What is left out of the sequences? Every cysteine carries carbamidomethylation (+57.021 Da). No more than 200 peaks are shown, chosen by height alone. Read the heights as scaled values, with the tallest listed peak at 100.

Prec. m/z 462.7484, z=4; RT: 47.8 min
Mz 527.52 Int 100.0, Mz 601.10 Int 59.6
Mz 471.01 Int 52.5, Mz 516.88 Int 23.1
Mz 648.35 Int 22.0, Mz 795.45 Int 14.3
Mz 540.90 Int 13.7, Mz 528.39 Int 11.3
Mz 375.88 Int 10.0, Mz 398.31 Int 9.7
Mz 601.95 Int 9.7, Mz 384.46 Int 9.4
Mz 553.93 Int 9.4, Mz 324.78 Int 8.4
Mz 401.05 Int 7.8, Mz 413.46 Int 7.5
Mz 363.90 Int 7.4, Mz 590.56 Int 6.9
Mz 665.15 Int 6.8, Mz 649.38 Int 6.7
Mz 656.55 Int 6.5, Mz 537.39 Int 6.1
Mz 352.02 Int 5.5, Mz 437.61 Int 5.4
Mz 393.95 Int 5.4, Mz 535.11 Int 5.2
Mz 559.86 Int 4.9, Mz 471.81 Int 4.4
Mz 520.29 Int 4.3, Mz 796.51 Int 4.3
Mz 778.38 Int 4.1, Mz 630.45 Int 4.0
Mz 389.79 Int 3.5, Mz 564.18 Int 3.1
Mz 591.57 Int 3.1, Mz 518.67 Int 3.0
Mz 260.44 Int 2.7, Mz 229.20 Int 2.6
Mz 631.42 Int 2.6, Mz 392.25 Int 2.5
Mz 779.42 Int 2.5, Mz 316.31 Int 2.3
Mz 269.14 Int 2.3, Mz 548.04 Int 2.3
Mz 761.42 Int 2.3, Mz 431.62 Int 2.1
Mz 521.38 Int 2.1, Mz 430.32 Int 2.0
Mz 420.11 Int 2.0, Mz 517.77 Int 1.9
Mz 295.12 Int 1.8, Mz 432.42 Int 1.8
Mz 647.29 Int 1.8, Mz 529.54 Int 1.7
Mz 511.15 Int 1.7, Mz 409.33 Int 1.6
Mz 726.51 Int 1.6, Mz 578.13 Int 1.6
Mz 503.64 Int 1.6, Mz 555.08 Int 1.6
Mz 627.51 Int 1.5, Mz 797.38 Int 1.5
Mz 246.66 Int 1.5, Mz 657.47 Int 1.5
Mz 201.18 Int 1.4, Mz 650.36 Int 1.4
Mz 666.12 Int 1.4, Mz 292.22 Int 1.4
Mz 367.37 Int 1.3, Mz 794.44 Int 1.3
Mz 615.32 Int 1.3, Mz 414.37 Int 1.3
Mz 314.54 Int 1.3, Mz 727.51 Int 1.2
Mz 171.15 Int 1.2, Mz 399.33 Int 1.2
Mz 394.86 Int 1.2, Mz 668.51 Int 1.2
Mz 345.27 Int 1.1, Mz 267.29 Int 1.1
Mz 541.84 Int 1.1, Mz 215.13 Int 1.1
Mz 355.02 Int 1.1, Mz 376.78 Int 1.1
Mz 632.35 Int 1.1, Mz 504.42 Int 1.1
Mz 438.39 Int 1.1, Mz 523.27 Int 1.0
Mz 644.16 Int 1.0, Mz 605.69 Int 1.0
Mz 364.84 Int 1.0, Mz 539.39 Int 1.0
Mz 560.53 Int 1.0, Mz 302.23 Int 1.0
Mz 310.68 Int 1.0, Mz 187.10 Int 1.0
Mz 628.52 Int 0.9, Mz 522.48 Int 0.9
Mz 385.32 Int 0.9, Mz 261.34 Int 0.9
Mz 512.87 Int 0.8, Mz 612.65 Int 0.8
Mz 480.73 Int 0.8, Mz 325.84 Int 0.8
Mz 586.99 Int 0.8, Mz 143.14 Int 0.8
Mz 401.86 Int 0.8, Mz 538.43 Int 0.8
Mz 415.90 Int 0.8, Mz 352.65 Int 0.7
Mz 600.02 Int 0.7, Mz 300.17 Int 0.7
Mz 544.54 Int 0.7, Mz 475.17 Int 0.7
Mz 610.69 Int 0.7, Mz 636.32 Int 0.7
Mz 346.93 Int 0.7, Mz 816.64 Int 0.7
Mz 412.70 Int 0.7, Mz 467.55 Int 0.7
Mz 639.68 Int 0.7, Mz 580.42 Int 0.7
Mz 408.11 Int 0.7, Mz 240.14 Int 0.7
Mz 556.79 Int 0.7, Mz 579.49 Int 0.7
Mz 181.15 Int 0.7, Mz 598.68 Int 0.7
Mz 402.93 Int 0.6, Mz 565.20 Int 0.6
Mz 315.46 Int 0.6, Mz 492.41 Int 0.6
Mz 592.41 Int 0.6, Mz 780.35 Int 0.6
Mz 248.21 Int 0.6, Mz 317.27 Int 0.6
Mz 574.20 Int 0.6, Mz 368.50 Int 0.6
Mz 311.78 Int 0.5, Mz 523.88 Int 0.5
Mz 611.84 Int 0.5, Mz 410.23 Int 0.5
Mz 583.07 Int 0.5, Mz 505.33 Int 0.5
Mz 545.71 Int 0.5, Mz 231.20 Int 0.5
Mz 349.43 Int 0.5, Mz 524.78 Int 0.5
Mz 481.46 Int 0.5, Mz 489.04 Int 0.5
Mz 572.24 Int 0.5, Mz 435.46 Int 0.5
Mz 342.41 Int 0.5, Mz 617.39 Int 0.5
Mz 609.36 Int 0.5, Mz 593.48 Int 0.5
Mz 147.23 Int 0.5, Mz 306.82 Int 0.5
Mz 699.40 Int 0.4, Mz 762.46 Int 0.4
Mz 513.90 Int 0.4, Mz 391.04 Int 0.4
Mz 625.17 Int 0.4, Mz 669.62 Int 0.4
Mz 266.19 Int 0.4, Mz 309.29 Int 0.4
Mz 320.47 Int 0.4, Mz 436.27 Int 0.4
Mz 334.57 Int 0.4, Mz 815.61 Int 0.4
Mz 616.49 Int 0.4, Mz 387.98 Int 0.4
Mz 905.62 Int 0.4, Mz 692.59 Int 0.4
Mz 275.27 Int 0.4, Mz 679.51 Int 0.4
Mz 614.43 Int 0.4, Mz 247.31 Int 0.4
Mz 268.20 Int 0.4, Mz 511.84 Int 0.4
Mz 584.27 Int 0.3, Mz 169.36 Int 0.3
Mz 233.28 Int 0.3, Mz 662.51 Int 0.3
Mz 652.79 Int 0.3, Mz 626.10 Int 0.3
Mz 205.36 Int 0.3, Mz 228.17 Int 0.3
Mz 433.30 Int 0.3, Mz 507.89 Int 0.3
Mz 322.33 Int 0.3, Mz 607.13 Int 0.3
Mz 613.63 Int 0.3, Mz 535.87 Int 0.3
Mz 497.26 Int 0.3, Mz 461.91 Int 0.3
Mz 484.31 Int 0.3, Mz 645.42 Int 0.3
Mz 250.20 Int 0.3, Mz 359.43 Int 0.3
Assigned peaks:
ion	m/z
y_7++	413.46
y_8++	471.01
y_9++	527.52
y_10++	601.10
y_11++	665.15
y_13+++	540.90
b_2	229.20
b_3	392.25
b_4	520.29
b_5	648.35
b_5++	324.78
b_6	795.45
b_6++	398.31
b_5 isotope	649.38
b_6 isotope	796.51
Top candidate: VEYQQFLDVVSQHKK
ID confidence: 99%
PTMs: none
Molecular formula: C84H130N22O25
Theoretical neutral mass: 1846.9577 Da
Precursor error: +3.6 ppm
Intensity explained: 51%
Cleavages seen: 7 of 14
From protein: Paraflagellar rod protein PR40 (O81156)
Location: 105-119
Measured neutral mass: 1846.964 Da
Order not fixed by the main ion series: V1-E2, V9-K15

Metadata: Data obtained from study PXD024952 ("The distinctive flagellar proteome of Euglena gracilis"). Sample: Euglena gracilis. Protease for the digest: trypsin. Fragment spectra were generated by CID and measured on LTQ Orbitrap Velos. Fragment m/z values are accurate only to about 0.5.